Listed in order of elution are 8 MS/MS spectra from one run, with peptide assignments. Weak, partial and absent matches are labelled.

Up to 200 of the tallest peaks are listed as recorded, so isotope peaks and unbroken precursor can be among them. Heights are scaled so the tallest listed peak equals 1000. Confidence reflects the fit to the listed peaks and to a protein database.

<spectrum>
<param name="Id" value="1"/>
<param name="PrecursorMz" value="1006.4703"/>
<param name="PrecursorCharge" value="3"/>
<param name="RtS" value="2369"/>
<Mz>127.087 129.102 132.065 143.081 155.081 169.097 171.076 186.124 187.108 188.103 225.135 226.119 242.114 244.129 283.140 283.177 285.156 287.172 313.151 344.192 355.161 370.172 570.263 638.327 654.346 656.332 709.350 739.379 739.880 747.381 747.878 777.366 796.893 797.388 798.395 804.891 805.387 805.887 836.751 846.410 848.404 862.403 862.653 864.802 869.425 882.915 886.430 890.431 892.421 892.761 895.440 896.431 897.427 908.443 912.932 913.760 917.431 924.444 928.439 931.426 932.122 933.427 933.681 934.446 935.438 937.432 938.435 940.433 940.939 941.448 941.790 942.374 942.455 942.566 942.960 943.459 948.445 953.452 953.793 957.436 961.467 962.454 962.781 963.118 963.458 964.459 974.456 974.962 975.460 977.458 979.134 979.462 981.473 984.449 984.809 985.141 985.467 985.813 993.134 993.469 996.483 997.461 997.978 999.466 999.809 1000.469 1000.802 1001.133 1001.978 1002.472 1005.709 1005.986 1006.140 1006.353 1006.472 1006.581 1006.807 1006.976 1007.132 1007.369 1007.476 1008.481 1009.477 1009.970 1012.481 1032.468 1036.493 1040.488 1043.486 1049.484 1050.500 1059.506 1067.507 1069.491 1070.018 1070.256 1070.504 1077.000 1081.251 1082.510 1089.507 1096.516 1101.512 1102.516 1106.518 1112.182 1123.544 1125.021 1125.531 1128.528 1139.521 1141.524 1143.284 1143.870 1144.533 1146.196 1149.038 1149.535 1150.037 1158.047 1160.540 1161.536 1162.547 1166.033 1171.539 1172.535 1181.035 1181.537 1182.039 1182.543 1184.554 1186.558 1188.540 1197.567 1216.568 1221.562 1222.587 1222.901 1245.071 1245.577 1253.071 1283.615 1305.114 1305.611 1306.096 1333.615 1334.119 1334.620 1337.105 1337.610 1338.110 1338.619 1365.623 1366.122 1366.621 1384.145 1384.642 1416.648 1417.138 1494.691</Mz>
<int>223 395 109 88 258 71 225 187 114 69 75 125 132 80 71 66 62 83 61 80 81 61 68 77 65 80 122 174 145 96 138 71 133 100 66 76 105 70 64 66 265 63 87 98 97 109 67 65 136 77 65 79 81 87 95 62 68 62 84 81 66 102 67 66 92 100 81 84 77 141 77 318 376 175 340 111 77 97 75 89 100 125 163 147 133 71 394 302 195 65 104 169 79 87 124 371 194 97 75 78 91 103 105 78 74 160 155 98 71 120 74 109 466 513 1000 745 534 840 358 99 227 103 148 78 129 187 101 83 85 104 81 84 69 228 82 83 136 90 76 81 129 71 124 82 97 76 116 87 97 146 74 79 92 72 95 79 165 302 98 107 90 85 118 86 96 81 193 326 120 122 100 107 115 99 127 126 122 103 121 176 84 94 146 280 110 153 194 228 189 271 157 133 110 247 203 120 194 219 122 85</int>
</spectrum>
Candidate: none found

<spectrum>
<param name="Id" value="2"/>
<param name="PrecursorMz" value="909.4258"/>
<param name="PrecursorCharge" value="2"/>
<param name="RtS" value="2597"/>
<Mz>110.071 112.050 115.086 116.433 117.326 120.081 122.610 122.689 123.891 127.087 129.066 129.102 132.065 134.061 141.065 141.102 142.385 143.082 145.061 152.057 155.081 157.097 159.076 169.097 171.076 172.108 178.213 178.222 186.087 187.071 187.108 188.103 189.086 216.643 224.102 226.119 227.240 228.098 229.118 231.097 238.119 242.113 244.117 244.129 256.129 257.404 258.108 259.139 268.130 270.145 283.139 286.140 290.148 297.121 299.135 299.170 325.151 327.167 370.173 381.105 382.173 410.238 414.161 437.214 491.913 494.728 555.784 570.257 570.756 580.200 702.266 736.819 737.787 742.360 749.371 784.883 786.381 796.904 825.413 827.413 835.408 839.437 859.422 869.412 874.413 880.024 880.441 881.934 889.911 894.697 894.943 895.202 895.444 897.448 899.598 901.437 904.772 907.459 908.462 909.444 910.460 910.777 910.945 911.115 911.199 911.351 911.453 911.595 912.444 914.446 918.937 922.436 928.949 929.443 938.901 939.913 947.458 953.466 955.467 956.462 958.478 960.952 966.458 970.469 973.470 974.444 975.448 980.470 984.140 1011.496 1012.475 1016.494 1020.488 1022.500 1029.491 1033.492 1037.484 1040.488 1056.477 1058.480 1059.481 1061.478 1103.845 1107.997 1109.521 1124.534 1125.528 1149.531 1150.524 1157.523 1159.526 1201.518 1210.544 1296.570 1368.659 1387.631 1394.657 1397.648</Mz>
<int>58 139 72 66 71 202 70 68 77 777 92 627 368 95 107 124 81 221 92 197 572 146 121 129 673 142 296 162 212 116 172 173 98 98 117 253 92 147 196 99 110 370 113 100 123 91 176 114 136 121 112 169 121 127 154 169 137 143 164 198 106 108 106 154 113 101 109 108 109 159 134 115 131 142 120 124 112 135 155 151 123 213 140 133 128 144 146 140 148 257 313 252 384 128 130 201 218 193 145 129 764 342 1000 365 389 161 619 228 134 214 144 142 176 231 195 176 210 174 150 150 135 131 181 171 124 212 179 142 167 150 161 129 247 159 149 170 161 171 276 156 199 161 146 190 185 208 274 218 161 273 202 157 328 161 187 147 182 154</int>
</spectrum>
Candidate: unassigned

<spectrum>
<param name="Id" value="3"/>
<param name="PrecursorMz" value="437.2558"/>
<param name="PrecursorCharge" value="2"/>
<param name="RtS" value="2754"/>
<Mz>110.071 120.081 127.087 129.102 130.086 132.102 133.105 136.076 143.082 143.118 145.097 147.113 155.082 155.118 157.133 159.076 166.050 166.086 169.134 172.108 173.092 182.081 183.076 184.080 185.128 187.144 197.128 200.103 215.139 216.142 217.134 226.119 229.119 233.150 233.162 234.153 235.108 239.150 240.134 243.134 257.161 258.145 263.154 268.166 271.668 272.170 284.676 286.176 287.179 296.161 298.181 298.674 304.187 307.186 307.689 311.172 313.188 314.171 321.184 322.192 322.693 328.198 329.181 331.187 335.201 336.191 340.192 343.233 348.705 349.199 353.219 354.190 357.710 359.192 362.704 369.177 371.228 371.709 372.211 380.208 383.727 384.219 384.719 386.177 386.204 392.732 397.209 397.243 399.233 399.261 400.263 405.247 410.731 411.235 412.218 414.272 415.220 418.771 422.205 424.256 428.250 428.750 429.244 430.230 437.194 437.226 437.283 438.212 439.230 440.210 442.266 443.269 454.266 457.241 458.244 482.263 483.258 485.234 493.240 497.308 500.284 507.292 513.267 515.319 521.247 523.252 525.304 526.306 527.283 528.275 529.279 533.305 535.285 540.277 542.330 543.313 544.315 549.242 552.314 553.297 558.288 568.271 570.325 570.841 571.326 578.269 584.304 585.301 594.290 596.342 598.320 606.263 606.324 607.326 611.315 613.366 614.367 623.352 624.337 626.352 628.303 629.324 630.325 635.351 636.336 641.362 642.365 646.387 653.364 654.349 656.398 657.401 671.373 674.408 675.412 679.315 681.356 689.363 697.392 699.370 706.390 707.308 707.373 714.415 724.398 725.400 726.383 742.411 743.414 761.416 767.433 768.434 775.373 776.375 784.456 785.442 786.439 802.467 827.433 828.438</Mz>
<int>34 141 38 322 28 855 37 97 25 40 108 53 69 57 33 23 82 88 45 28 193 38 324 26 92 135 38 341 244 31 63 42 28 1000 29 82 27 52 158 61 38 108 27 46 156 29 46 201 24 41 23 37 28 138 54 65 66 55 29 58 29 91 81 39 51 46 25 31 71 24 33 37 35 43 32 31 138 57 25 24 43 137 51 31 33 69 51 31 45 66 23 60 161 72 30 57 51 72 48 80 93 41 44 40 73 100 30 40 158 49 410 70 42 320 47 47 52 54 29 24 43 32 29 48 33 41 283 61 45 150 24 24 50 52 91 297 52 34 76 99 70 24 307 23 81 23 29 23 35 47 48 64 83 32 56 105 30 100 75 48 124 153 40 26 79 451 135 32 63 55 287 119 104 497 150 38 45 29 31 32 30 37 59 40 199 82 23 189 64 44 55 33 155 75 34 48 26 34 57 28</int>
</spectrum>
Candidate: AQKEIATL
ID confidence: 0.95
Peaks accounted for: y2 (233.15) | y1 (132.10) | y6 (674.41) | b6 (641.36) | int KEIA (442.27) | b2 (200.10) | b2-NH3 (183.08) | b4 (457.24) | b5 (570.33) | y6-H2O (656.40) | y2-H2O (215.14) | y3-H2O (286.18) | b7-H2O (724.40) | int AT (173.09) | b7 (742.41) | int KE-H2O (240.13) | b4-H2O (439.23) | y6 isotope (675.41) | int KEI (371.23) | b6 isotope (642.37) | y6-H2O isotope (657.40) | int AT-CO (145.10) | int KE (258.15) | a6 (613.37) | b6-H2O (623.35) | b5-NH3 (553.30) | p-H2O^2 (428.25) | int IA (185.13) | b3 (328.20) | a5 (542.33) | b7-H2O isotope (725.40) | y2 isotope (234.15) | b5 isotope (571.33) | b5-H2O (552.31) | b6-NH3 (624.34) | int KEIA isotope (443.27) | y7-H2O^2 (392.73) | int AT-H2O (155.08) | y4-H2O (399.26) | b3-NH3 (311.17) | b7 isotope (743.41) | int EI (243.13) | b7^2 (371.71) | int EIA (314.17) | int EIAT (415.22) | b4-NH3 (440.21) | y7-NH3 (785.44) | b4 isotope (458.24) | a4 (429.24) | p-H2O^2 isotope (428.75) | int EIA-H2O (296.16) | a7 (714.42) | int QK (257.16) | y1 isotope (133.11) | y7-H2O (784.46) | y7 (802.47) | int IA-CO (157.13) | int KEI-H2O (353.22) | int QKE (386.20) | b7-H2O^2 (362.70) | y2-H2O isotope (216.14) | a6 isotope (614.37) | b6^2 (321.18) | y3 (304.19) | a2 (172.11) | b2-NH3 isotope (184.08) | y7-NH3 isotope (786.44) | b7^2 isotope (372.21) | y3-H2O isotope (287.18) | y4-H2O isotope (400.26)

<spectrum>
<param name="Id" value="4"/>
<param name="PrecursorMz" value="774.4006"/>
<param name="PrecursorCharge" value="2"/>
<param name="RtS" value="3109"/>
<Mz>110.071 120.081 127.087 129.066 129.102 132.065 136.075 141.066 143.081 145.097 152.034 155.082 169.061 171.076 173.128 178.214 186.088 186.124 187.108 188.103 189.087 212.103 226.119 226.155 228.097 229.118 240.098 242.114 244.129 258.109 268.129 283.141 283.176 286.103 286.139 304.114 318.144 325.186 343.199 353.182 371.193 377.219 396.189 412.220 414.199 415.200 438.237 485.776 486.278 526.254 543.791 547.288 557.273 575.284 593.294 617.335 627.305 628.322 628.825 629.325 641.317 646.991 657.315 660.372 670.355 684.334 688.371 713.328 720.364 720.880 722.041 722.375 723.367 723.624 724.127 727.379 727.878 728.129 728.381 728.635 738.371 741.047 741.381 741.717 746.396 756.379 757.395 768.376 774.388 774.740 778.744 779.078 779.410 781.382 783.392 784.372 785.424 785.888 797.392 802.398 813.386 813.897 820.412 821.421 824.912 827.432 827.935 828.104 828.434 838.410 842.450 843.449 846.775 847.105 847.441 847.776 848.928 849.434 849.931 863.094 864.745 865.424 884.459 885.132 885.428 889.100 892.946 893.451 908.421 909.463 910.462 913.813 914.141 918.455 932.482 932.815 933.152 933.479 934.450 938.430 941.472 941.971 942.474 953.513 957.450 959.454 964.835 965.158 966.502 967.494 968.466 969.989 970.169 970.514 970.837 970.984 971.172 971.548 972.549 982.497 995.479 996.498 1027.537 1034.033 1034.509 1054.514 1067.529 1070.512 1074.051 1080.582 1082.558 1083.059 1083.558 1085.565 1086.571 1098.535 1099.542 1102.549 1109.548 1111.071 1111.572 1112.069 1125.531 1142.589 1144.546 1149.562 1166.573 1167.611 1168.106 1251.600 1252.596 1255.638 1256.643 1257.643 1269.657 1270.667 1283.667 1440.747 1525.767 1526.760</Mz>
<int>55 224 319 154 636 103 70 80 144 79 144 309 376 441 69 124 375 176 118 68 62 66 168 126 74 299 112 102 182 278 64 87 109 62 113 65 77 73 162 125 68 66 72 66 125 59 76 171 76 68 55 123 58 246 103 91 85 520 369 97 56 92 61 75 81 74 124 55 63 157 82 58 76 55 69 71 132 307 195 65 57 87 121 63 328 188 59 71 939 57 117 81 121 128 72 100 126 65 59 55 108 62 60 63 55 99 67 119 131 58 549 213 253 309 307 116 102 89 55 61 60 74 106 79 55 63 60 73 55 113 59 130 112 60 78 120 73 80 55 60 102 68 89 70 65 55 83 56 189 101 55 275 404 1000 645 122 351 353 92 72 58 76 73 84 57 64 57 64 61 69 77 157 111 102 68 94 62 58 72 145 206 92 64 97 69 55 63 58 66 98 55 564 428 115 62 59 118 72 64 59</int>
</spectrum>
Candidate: no peptide assigned

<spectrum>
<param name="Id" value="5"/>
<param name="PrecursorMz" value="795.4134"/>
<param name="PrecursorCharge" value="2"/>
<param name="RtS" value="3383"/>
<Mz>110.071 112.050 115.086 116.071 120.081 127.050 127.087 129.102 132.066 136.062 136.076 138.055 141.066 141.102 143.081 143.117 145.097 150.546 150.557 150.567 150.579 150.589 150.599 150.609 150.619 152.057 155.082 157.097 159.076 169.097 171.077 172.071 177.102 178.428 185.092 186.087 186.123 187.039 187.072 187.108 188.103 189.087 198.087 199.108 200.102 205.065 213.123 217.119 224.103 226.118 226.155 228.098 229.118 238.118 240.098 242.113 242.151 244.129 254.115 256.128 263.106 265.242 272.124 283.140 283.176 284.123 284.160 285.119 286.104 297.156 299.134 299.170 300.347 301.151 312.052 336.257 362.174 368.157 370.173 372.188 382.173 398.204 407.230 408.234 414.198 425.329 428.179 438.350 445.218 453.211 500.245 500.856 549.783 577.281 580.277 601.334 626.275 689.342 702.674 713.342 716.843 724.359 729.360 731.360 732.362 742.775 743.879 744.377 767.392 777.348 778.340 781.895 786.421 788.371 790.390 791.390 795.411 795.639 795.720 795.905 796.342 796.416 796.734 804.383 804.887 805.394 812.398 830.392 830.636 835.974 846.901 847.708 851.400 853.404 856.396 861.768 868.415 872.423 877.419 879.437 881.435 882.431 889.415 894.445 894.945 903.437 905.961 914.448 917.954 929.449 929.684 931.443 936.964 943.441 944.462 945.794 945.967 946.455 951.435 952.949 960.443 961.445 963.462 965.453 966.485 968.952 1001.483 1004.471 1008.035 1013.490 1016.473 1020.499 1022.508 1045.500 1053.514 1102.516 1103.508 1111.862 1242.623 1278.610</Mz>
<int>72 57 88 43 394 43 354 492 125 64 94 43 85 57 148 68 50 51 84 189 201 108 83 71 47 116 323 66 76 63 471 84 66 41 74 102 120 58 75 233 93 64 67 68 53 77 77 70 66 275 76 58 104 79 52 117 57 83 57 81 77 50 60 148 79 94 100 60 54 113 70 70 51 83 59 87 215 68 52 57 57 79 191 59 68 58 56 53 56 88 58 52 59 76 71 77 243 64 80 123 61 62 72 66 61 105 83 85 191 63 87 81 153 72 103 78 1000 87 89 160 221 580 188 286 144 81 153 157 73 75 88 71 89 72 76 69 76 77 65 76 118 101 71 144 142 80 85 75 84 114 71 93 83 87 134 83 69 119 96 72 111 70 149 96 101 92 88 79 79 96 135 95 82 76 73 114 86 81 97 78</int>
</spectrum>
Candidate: unidentified

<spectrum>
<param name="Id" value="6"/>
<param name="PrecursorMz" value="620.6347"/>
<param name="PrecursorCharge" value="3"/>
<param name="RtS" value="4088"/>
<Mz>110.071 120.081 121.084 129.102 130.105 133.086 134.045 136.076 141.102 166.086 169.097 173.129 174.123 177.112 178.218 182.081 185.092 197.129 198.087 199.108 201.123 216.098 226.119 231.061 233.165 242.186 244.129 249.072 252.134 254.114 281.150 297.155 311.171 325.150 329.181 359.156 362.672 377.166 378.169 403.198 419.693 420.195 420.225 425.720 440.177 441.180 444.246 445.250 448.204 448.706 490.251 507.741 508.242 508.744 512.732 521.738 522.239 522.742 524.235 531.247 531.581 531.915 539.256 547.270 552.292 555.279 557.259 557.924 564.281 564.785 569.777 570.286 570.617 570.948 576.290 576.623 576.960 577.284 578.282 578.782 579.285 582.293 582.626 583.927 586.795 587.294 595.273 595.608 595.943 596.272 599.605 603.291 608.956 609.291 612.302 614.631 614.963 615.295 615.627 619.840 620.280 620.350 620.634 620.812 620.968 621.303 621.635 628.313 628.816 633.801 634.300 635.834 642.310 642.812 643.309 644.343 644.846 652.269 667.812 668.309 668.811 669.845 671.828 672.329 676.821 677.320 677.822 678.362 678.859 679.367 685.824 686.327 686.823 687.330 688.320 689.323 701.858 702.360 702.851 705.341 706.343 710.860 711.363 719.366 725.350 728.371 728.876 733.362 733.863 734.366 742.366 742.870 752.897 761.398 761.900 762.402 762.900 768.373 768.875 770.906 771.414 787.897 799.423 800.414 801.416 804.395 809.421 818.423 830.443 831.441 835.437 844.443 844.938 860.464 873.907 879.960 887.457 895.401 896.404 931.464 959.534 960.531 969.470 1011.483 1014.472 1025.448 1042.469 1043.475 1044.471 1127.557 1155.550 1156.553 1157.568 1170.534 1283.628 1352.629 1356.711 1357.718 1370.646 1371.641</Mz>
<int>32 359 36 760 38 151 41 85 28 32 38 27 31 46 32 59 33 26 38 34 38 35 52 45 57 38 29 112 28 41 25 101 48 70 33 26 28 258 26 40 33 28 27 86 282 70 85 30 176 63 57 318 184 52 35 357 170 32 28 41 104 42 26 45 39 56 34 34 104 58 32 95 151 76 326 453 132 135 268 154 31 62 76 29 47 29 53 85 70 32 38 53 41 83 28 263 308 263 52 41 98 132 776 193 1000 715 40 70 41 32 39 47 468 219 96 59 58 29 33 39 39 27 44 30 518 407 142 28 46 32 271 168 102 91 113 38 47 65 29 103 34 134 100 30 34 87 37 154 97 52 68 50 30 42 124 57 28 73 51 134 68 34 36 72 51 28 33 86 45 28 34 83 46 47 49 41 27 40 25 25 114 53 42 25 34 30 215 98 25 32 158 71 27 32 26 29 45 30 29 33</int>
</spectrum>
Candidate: KKDFEYCQLQSKVED
ID confidence: 0.90
Peaks accounted for: p^3 isotope (620.97) | p^3 (620.63) | b2^2 (129.10) | p^3 2nd isotope (621.30) | b11-H2O^2 (676.82) | b10^2 (642.31) | b11-H2O^2 isotope (677.32) | F immonium (120.08) | b8^2 (521.74) | p-H2O^3 isotope (614.96) | b11^2 (685.82) | b9^2 (578.28) | p-H2O^3 (614.63) | p-H2O^3 2nd isotope (615.30) | b10^2 isotope (642.81) | b8 (1042.47) | b8^2 isotope (522.24) | b11^2 isotope (686.33) | b9 (1155.55) | b9^2 isotope (578.78) | b11-H2O^2 2nd isotope (677.82) | y5 (577.28) | y6-NH3 (688.32) | y6 (705.34) | b11^2 2nd isotope (686.82) | b8 isotope (1043.48) | b10^2 2nd isotope (643.31) | b11^2 3rd isotope (687.33) | y7 (818.42) | Y immonium (136.08) | int SKVE (444.25) | y7-H2O (800.41) | b9 isotope (1156.55) | y4 (490.25) | p-H2O^3 3rd isotope (615.63) | y7-H2O isotope (801.42) | int LQS-H2O (311.17) | y1 (134.05) | p^3 3rd isotope (621.64) | b10-NH3^2 isotope (634.30) | y6-NH3 isotope (689.32) | int QS-H2O (198.09) | F immonium isotope (121.08) | b8-H2O^2 (512.73) | int QS (216.10) | a8 (1014.47) | y6 isotope (706.34) | b11 isotope (1371.64) | int LQS (329.18) | a9 (1127.56) | b8^2 2nd isotope (522.74) | b10-NH3^2 (633.80) | b9^2 2nd isotope (579.29) | b8-NH3 (1025.45) | int SKVE isotope (445.25) | b11-H2O (1352.63) | b11 (1370.65) | int KD (244.13) | b8 2nd isotope (1044.47)

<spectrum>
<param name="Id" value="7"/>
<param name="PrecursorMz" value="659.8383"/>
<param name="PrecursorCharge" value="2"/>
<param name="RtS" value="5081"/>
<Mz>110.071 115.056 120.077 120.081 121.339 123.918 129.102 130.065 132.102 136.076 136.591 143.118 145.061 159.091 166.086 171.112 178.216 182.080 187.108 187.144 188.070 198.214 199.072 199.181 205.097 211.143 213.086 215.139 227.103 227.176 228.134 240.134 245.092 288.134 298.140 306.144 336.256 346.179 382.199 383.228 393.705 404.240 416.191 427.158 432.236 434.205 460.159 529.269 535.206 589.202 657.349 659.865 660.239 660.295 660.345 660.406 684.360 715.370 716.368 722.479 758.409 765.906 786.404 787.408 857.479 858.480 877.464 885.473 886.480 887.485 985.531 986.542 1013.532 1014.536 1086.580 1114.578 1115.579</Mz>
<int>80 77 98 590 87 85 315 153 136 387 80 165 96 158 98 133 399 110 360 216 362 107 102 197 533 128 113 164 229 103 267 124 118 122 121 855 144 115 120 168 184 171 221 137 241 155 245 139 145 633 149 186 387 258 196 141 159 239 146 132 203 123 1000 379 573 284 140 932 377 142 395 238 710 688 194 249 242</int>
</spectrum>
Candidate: RQFPWAVQTW
ID confidence: 0.95
Peaks accounted for: b6 (786.40) | b7 (885.47) | y2 (306.14) | b8 (1013.53) | b8 isotope (1014.54) | F immonium (120.08) | a7 (857.48) | y1 (205.10) | a8 (985.53) | b6 isotope (787.41) | b7 isotope (886.48) | a7 isotope (858.48) | int VQ (228.13) | b9 (1114.58) | b9 isotope (1115.58) | b3 (432.24) | b5 (715.37) | a8 isotope (986.54) | y3-H2O (416.19) | a6 (758.41) | a9 (1086.58) | b6^2 (393.71) | a3 (404.24) | int AV-CO (143.12) | W immonium (159.09) | y3 (434.21) | b5 isotope (716.37) | b7 2nd isotope (887.49) | int AV (171.11) | y2-H2O (288.13)

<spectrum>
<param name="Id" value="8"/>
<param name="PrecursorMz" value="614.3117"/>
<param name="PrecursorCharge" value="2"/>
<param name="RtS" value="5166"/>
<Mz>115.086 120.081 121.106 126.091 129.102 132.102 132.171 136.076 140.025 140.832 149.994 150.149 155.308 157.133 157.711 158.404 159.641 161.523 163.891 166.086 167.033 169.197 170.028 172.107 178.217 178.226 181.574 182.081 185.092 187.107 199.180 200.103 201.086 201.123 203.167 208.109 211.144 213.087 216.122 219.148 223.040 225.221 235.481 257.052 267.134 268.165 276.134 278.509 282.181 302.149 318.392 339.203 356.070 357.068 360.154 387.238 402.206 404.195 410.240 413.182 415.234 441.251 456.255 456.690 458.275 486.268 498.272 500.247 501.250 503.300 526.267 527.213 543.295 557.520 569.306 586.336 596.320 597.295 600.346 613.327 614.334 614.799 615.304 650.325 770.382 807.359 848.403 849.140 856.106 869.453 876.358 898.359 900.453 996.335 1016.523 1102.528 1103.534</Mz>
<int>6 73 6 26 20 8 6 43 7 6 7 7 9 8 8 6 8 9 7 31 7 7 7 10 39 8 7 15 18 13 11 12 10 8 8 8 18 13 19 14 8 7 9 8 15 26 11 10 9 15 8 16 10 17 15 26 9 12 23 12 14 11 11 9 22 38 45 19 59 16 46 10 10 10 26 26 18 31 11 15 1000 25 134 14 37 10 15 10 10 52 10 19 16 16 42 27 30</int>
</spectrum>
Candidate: unassigned

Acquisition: Species sampled: Homo sapiens. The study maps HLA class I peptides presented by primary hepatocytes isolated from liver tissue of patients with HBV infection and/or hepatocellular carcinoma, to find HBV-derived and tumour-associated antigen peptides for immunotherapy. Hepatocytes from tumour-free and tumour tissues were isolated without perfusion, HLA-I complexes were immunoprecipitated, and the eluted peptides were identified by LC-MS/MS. Conditions of this sample: extract: HLA-I bound peptides (immunoprecipitation). No protease digestion was performed before the peptides were measured. Which instrument and fragmentation? Orbitrap Fusion Lumos and HCD.